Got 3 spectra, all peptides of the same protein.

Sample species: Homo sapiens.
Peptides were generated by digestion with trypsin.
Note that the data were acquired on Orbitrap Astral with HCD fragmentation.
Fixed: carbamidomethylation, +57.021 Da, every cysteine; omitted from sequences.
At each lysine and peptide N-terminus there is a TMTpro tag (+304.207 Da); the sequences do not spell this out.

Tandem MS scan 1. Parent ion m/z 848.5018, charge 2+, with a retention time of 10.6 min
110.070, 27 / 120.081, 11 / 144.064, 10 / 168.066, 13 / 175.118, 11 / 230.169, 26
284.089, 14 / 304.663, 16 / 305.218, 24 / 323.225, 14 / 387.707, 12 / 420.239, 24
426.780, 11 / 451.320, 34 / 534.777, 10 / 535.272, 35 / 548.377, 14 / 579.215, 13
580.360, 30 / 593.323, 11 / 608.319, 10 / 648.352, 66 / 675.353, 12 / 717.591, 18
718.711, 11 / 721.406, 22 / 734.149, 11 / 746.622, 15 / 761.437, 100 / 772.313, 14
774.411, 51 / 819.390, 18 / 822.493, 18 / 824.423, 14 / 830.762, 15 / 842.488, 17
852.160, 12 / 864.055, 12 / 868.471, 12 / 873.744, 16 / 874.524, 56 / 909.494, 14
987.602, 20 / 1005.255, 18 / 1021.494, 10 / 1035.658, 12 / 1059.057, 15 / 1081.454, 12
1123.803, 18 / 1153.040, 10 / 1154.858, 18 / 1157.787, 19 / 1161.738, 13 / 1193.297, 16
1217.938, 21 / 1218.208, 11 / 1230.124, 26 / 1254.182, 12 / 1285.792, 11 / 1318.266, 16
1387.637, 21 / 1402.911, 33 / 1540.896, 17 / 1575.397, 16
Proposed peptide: DDLLIIEEK - 99%
Annotation: 420.239 (b1), 451.320 (y1), 535.272 (b2), 580.360 (y2), 648.352 (b3), 761.437 (b4), 822.493 (y4), 874.524 (b5), 987.602 (b6), 1161.738 (y7)

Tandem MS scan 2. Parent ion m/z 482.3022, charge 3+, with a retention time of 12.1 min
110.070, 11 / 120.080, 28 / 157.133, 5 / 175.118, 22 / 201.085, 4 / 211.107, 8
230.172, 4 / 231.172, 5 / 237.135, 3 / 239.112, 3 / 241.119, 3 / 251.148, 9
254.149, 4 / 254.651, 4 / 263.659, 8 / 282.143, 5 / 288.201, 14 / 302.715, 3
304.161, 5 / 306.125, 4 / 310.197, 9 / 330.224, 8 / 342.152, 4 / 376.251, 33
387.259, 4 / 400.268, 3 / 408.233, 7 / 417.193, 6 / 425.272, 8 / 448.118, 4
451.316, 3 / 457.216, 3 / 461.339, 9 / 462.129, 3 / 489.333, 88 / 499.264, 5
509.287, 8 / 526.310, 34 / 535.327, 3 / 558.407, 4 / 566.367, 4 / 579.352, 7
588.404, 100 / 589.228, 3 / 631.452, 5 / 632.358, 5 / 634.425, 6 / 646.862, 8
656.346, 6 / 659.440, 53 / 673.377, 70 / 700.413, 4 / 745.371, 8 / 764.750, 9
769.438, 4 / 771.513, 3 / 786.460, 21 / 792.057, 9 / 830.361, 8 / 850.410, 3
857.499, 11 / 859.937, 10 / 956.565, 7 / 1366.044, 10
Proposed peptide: ALVAIFTHLR - 99%
Annotation: 110.070 (imm H), 120.080 (imm F), 175.118 (y1), 239.112 (int TH), 251.148 (int HL), 254.651 (y4-H2O^2), 263.659 (y4^2), 288.201 (y2), 376.251 (b1), 408.233 (y3-NH3), 461.339 (a2), 489.333 (b2), 499.264 (int IFTH), 509.287 (y4-NH3), 526.310 (y4), 535.327 (y9^2), 579.352 (b8^2), 588.404 (b3), 656.346 (y5-NH3), 659.440 (b4), 673.377 (y5), 769.438 (y6-NH3), 786.460 (y6), 857.499 (y7), 956.565 (y8)

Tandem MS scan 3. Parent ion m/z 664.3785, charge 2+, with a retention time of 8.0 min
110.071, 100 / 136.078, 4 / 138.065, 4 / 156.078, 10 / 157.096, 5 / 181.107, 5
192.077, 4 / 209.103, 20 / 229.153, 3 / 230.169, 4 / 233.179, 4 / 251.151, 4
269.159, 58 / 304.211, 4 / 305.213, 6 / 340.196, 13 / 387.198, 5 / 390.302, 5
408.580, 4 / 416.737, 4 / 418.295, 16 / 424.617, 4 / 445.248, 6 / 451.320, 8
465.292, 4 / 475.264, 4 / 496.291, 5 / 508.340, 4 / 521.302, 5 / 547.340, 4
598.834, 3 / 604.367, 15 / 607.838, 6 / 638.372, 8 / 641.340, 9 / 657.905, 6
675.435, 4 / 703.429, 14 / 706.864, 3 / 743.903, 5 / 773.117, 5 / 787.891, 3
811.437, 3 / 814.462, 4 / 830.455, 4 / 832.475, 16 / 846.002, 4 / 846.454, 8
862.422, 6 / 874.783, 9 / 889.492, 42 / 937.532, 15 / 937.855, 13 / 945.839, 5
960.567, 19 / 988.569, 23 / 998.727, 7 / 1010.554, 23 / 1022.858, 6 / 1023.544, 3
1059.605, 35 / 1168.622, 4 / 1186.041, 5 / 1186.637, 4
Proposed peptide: LEGVEGVAHI - 99%
Annotation: 110.071 (imm H), 157.096 (int GV), 181.107 (int AH-CO), 209.103 (int AH), 251.151 (y2-H2O), 269.159 (y2), 305.213 (tag ion), 340.196 (y3), 390.302 (a1), 418.295 (b1), 496.291 (y5), 547.340 (b2), 598.834 (b9^2), 604.367 (b3), 675.435 (a4), 703.429 (b4), 814.462 (b5-H2O), 832.475 (b5), 889.492 (b6), 960.567 (a7), 988.569 (b7), 1059.605 (b8)

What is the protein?
Cytoplasmic dynein 1 heavy chain 1 (DYNC1H1, Q14204).